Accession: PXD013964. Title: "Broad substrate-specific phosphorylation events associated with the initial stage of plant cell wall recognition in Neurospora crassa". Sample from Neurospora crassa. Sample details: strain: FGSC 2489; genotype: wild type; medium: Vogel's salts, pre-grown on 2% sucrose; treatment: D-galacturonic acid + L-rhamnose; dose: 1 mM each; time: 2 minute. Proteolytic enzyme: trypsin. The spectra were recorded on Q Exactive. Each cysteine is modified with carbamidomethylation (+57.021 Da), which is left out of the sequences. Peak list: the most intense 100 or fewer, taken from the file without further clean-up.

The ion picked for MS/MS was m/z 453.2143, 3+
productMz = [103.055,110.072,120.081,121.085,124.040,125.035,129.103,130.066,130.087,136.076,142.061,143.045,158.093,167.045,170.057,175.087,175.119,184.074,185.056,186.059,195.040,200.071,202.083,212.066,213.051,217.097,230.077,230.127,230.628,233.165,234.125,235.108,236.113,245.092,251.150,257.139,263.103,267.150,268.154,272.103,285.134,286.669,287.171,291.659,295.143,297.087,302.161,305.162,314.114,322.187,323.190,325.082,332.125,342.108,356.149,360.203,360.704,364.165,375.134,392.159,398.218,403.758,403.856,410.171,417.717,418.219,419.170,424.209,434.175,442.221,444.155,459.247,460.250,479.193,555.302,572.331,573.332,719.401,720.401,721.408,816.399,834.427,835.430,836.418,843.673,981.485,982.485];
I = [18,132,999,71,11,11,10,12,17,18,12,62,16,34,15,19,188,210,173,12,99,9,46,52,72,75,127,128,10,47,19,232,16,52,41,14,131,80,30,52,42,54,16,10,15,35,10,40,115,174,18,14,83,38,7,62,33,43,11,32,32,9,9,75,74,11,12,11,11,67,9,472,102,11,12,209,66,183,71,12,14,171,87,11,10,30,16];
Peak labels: 175.119 (y1 +R), 322.187 (y2 +F), 459.247 (y3 +H), 230.127 (y3^2+), 572.331 (y4 +I), 286.669 (y4^2+), 719.401 (y5 +F), 360.203 (y5^2+), 834.427 (y6 +D), 417.717 (y6^2+), 230.077 (b2 +DN), 158.093 (y1-NH3), 305.162 (y2-NH3), 442.221 (y3-NH3), 555.302 (y4-NH3), 212.066 (b2-H2O), 213.051 (b2-NH3), 202.083 (a2), 235.108 (internal FD-CO), 251.150 (internal IH), 257.139 (internal HF-CO), 263.103 (internal FD), 267.150 (internal FF-CO), 285.134 (internal HF), 295.143 (internal FF), 398.218 (internal FIH), 410.171 (internal FFD), 110.072 (H immonium), 120.081 (F immonium), 121.085 (F immonium iso1), 230.628 (y3^2+ iso1), 236.113 (internal FD-CO iso1), 268.154 (internal FF-CO iso1), 287.171 (y4^2+ iso1), 323.190 (y2 iso1), 360.704 (y5^2+ iso1), 418.219 (y6^2+ iso1), 460.250 (y3 iso1), 573.332 (y4 iso1), 720.401 (y5 iso1), 721.408 (y5 iso2), 835.430 (y6 iso1)
Peptide matches:
#1 DNFFDFIHFR [0.99]
Modifications: none; Formula: C66H84N16O16; Calculated mass: 1356.6251 Da; Precursor mass error: -3.0 ppm; Intensity explained: 74%; Bonds covered: 7 of 9; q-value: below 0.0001; Taxon: Neurospora crassa